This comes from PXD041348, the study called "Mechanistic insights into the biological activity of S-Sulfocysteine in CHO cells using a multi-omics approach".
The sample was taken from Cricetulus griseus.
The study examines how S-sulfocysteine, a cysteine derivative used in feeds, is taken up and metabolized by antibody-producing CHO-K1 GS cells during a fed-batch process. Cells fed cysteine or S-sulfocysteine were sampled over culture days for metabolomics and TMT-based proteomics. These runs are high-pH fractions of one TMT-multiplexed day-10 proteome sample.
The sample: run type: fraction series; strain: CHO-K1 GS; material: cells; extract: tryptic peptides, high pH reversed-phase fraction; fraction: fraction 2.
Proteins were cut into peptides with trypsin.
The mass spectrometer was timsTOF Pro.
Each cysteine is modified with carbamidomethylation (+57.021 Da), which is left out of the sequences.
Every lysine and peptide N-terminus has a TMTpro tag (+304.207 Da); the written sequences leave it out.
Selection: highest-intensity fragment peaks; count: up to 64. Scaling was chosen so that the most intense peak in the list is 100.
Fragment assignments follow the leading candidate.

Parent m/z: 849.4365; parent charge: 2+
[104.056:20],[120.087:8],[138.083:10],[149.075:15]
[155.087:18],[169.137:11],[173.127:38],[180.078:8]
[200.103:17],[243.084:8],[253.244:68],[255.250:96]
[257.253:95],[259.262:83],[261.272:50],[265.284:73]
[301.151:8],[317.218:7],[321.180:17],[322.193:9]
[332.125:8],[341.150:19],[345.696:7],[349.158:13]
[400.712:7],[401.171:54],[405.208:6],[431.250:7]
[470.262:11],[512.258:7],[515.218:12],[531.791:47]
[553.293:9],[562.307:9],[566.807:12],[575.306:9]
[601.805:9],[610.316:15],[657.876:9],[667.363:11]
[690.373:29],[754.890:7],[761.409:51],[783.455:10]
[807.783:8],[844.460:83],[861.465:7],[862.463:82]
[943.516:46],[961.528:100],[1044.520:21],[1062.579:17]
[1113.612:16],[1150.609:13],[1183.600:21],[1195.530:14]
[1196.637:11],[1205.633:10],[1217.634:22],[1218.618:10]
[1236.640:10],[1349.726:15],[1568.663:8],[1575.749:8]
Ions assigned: y2-H2O at 200.103, internal QAT at 301.151, y3-NH3 at 332.125, y3 at 349.158, b2 at 562.307, b3 at 690.373, b4 at 761.409, b5-H2O at 844.460, b5 at 862.463, b6-H2O at 943.516, b6 at 961.528, b7 at 1062.579, b9-H2O at 1218.618, b9 at 1236.640, b10 at 1349.726
Best hit: EQQATVTSSIMQA - 99%
Formula: C64[13C]7H121N17[15N]2O26S; Precursor error: -2.5 ppm; Bonds covered: 8 of 12; Peptide ends: one end was not made by the enzyme; Residues the ladder does not order: E1-Q2, M11-A13